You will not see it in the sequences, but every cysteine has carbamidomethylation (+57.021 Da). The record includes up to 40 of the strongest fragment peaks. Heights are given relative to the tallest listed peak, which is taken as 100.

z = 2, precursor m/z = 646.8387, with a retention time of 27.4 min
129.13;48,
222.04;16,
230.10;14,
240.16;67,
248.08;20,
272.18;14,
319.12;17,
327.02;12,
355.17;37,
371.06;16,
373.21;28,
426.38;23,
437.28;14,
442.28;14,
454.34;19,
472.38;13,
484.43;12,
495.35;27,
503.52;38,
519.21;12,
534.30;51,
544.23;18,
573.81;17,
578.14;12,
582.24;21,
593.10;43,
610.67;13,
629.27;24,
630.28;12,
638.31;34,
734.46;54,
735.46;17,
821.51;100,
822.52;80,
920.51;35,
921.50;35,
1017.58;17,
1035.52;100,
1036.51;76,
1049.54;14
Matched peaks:
248.08 y2 +TK
319.12 y3 +A
534.30 y5 +SQ
734.46 y7 +SL
821.51 y8 +S
920.51 y9 +V
1035.52 y10 +D
582.24 y11++ +K
373.21 b3 +EKD
472.38 b4 +V
129.13 y1-H2O
240.16 b2-H2O
355.17 b3-H2O
454.34 b4-H2O
629.27 b6-NH3
230.10 a2 or y2-H2O
1017.58 y10-H2O or a10
638.31 precursor-H2O++
630.28 b6-NH3 isotope
735.46 y7 isotope
1036.51 y10 isotope
Plausible peptides:
* EKDVSSLSQATK: 99%
Theoretical neutral mass: 1291.6620 Da | Share of listed intensity explained: 65% | Bonds covered: 8 of 11 | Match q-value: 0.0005 | Observed mass: 1291.663 Da | Order taken from the database: S6-L7, S8-Q9, T11-K12

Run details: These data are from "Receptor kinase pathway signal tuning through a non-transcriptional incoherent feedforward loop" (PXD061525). organism=Arabidopsis thaliana. Conditions of this sample: treatment: CLE45 peptide; material: roots; dose: 20 nM; time: 3 h treatment; extract: anti-GFP immunoprecipitate, gel lane 15-250 kDa. Digestion enzyme: trypsin. Spectra from Orbitrap Fusion. Fragment masses are of low resolution, good to about 0.5 m/z.